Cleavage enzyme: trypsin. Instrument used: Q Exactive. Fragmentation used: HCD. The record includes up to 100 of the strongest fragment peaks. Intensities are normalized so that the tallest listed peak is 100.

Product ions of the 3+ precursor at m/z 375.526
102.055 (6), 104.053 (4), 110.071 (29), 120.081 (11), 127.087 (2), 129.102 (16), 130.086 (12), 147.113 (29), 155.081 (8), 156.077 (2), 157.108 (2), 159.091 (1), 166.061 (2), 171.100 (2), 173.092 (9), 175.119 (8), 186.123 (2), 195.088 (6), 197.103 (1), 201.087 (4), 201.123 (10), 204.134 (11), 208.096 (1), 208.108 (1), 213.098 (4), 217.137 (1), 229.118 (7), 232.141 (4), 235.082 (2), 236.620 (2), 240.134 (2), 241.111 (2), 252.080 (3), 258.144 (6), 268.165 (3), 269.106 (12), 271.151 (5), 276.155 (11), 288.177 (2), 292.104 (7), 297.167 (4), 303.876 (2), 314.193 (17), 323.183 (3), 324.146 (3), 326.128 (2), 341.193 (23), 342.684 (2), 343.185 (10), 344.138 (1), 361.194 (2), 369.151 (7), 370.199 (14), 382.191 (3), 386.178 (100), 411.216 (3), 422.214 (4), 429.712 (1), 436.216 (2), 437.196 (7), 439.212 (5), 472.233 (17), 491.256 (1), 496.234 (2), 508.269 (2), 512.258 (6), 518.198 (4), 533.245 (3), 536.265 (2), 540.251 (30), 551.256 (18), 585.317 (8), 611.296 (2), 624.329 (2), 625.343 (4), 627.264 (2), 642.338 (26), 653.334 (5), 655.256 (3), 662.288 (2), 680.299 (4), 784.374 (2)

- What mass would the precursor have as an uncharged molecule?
  1123.556 Da, which is the difference m/z − 1.00728 multiplied by 3.

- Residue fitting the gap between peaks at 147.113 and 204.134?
  Here the gap is 57.021, a match for glycine (G) with its residue mass of 57.021.

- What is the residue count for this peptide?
  Residues: 11.

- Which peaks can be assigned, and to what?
  immonium M 104.053
immonium H 110.071
internal PG-28 127.087
y1-18 129.102
y1-17 130.086
y1 147.113
internal PG 155.081
y3(2+) 171.100
y2-18 186.123
internal HG 195.088
b2-17 197.103
y2 204.134
y4(2+) 236.620
internal MH-28 241.111
internal PGL 268.165
internal MH 269.106
b3 271.151
y3-18 323.183
internal MHG 326.128
y3 341.193
b4-17 369.151
y7(2+) 370.199
internal LMH 382.191
b4 386.178
internal GLMH 439.212
y4 472.233
a6 512.258
internal PGLMH 536.265
b6 540.251
y5 585.317
a7 625.343
y6 642.338
b7 653.334
b8 784.374

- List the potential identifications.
  * RGGDPGLMHGK 0.99

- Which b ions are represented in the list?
  b3, b4, b6, b7 and b8.

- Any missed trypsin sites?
  After R1; 1 in total.

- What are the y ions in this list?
  y1, y2, y3, y4, y5, y6 and y7.

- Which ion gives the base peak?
  What appears at m/z 386.178 is b4, namely the first 4 residues (RGGD), charge 1+.